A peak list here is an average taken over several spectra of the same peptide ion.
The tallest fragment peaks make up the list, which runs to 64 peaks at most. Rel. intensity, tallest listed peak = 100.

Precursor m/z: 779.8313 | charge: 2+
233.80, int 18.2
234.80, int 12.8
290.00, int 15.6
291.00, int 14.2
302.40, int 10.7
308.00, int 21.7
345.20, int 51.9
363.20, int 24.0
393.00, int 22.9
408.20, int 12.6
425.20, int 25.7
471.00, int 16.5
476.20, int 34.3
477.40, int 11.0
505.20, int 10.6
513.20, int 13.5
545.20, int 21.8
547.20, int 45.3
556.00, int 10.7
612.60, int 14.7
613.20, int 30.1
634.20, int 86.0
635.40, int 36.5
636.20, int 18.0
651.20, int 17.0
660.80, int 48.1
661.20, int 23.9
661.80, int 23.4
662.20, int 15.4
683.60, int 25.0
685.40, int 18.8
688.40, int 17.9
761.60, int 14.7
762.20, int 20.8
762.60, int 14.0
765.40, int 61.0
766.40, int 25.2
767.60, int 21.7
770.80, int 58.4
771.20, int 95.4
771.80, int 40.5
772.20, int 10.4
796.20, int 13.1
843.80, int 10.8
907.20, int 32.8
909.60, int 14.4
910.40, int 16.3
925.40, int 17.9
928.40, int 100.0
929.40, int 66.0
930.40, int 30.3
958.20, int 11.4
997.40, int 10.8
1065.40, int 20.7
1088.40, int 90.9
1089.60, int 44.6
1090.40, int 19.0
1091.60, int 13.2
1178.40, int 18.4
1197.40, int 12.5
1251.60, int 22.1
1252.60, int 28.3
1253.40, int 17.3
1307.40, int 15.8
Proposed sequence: YGSYC[Carbamidomethyl]YMSAIESK [confident, 99%]
PTMs: carbamidomethylation on C5
Chemical formula: C68H99N15O23S2
Matched peaks:
233.80, int 18.2 = ?
234.80, int 12.8 = ?
290.00, int 15.6 = b3-H2O
291.00, int 14.2 = ?
302.40, int 10.7 = ?
308.00, int 21.7 = b3
345.20, int 51.9 = ?
363.20, int 24.0 = y3
393.00, int 22.9 = ?
408.20, int 12.6 = ?
425.20, int 25.7 = ?
471.00, int 16.5 = b4
476.20, int 34.3 = y4
477.40, int 11.0 = y4 isotope
505.20, int 10.6 = ?
513.20, int 13.5 = ?
545.20, int 21.8 = ?
547.20, int 45.3 = y5
556.00, int 10.7 = ?
612.60, int 14.7 = ?
613.20, int 30.1 = b5-H2O
634.20, int 86.0 = y6
635.40, int 36.5 = ?
636.20, int 18.0 = ?
651.20, int 17.0 = ?
660.80, int 48.1 = ?
661.20, int 23.9 = ?
661.80, int 23.4 = ?
662.20, int 15.4 = ?
683.60, int 25.0 = ?
685.40, int 18.8 = ?
688.40, int 17.9 = ?
761.60, int 14.7 = ?
762.20, int 20.8 = ?
762.60, int 14.0 = ?
765.40, int 61.0 = y7
766.40, int 25.2 = y7 isotope
767.60, int 21.7 = ?
770.80, int 58.4 = ?
771.20, int 95.4 = prec-H2O^2+
771.80, int 40.5 = ?
772.20, int 10.4 = ?
796.20, int 13.1 = ?
843.80, int 10.8 = ?
907.20, int 32.8 = b7-H2O
909.60, int 14.4 = ?
910.40, int 16.3 = y8-H2O
925.40, int 17.9 = b7
928.40, int 100.0 = y8
929.40, int 66.0 = y8 isotope
930.40, int 30.3 = ?
958.20, int 11.4 = ?
997.40, int 10.8 = ?
1065.40, int 20.7 = b9-H2O
1088.40, int 90.9 = y9
1089.60, int 44.6 = y9 isotope
1090.40, int 19.0 = ?
1091.60, int 13.2 = ?
1178.40, int 18.4 = b10-H2O
1197.40, int 12.5 = ?
1251.60, int 22.1 = y10
1252.60, int 28.3 = ?
1253.40, int 17.3 = ?
1307.40, int 15.8 = b11-H2O

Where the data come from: Material from Danio rerio was analysed. Fragmentation by CID. Fragment m/z values are accurate only to about 0.5.